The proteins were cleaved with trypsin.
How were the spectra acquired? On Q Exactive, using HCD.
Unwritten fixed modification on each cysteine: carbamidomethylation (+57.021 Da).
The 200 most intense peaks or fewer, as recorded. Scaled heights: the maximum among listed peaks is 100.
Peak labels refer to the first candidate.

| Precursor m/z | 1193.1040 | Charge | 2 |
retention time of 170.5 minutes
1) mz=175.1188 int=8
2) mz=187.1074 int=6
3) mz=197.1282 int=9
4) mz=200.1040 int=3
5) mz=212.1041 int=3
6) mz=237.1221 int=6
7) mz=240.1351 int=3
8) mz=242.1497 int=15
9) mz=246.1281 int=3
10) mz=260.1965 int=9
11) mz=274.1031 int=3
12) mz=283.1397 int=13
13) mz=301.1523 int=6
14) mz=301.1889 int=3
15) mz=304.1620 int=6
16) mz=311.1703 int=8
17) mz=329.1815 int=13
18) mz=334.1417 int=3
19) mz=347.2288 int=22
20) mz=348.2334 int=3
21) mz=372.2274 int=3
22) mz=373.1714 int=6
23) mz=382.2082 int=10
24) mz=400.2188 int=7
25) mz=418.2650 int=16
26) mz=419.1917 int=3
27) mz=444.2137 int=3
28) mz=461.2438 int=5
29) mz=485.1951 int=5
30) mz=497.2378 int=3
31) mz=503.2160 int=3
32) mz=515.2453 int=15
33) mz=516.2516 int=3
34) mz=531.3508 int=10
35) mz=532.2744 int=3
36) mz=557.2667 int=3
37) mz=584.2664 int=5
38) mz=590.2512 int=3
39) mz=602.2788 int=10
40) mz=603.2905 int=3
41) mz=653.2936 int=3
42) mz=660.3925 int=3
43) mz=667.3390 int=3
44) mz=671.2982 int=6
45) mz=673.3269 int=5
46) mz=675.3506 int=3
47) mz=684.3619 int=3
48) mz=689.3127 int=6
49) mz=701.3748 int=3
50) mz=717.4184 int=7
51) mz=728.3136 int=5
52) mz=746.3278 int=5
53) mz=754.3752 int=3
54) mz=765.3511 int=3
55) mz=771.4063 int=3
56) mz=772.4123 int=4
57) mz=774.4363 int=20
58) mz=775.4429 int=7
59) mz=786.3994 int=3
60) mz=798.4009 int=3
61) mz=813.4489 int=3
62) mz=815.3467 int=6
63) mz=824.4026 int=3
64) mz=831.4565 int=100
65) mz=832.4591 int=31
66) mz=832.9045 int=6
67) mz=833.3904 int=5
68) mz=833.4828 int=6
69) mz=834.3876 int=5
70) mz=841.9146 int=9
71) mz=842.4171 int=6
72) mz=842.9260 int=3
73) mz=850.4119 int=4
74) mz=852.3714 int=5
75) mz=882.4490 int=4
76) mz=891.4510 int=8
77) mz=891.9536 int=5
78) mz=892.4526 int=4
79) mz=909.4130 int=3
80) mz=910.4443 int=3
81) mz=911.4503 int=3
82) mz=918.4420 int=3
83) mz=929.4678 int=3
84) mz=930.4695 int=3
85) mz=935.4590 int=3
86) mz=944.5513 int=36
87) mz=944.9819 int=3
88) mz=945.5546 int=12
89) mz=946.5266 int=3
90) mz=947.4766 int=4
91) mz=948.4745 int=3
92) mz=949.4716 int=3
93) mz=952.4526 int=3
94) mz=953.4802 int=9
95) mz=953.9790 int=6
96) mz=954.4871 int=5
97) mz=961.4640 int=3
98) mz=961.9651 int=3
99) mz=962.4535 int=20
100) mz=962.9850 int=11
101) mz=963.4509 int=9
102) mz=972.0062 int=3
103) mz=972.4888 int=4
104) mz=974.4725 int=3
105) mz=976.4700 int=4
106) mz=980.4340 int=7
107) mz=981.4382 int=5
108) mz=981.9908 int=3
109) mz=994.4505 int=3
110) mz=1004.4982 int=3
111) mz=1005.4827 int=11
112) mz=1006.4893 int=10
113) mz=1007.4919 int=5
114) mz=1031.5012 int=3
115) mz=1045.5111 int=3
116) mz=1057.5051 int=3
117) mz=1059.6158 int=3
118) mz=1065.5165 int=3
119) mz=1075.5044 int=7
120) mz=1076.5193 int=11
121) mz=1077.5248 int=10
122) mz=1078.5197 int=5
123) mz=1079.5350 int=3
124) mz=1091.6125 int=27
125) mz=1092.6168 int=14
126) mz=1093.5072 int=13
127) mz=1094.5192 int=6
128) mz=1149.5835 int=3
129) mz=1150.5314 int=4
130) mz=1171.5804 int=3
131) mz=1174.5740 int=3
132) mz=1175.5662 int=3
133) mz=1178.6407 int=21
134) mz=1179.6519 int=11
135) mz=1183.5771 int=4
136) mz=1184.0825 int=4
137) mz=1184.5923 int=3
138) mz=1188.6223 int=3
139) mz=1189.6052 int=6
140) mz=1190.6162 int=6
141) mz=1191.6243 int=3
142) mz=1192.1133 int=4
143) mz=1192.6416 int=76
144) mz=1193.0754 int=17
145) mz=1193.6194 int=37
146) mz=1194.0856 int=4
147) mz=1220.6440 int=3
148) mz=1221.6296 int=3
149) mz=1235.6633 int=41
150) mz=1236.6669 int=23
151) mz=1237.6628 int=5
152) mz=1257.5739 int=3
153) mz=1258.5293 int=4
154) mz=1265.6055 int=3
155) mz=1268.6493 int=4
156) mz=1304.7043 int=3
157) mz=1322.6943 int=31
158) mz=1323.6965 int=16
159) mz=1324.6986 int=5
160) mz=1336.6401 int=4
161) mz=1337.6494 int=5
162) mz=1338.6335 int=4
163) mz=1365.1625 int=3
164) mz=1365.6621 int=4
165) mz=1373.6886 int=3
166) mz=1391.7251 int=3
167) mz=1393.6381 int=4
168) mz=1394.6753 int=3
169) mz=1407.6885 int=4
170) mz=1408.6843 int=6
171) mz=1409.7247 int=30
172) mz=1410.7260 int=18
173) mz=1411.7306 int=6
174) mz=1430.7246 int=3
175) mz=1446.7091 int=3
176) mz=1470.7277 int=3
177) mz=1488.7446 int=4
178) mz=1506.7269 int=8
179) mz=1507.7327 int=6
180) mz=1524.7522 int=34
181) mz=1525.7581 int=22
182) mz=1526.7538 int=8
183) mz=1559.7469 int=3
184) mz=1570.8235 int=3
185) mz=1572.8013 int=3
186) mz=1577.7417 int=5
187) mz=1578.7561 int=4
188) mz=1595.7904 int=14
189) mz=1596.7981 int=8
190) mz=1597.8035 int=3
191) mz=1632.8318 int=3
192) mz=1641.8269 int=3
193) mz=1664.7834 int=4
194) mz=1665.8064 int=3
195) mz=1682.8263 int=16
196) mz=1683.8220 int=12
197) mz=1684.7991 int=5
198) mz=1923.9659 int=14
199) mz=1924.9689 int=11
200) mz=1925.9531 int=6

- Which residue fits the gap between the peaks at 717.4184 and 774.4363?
  The gap amounts to 57.0179; the matching residue is glycine (G) at residue mass 57.0215.

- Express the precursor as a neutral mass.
  Applying (m/z − 1.00728) × 2 yields 2384.193 Da.

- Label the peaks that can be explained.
  y2 +LK	260.1965
y3 +S	347.2288
y4 +A	418.2650
y5 +L	531.3508
y6 +E	660.3925
y7 +G	717.4184
y8 +G	774.4363
y9 +G	831.4565
y11 +FI	1091.6125
y12 +S	1178.6407
y13 +G	1235.6633
y14 +S	1322.6943
y15 +S	1409.7247
y16 +D	1524.7522
y17 +A	1595.7904
y17++	798.4009
y18 +S	1682.8263
y18++	841.9146
y19++ +V	891.4510
y21 +AA	1923.9659
y9-H2O	813.4489
y15-H2O	1391.7251
y18-H2O++	832.9045
y19-H2O++	882.4490
y21-H2O++	953.4802
b8-H2O	772.4123
b11-H2O	1045.5111
int VS	187.1074
int AAV	242.1497
int SAD	274.1031
int AAVS	329.1815
int VSAD	373.1714
y3 iso1	348.2334
y8 iso1	775.4429
y9 iso1	832.4591
y18++ iso1	842.4171
y18++ iso2	842.9260
y19++ iso1	891.9536
y19++ iso2	892.4526
y21-H2O++ iso1	953.9790
y21-H2O++ iso2	954.4871
y11 iso1	1092.6168
y12 iso1	1179.6519
y13 iso1	1236.6669
y13 iso2	1237.6628
y14 iso1	1323.6965
y14 iso2	1324.6986
y15 iso1	1410.7260
y15 iso2	1411.7306
y16 iso1	1525.7581
y16 iso2	1526.7538
y17 iso1	1596.7981
y17 iso2	1597.8035
y18 iso1	1683.8220
y21 iso1	1924.9689

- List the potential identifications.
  {"AFSRAAVSADSSGSFIGGGELASLK": "99%"}